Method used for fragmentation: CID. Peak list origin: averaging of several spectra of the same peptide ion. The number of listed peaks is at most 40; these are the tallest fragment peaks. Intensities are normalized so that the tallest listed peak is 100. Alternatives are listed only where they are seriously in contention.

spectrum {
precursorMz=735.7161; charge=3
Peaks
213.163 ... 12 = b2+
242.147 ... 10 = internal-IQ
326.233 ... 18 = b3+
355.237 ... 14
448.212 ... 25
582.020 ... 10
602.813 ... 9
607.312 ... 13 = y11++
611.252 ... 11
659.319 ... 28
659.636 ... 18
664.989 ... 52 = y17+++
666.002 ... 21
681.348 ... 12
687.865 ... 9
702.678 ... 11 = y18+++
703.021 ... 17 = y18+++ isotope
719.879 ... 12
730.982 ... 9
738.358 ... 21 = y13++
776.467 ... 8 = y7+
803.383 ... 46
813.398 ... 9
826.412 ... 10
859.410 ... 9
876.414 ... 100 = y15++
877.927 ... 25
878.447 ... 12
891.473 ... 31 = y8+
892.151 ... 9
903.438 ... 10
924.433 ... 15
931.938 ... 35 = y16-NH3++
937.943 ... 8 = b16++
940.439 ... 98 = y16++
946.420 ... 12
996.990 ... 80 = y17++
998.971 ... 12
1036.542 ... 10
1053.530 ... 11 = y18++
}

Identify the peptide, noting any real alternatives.
VLIQFEDFANHN(+0.98)AFNLLAK - 85% or VLIQFEDFANHNAFN(+0.98)LLAK - 10%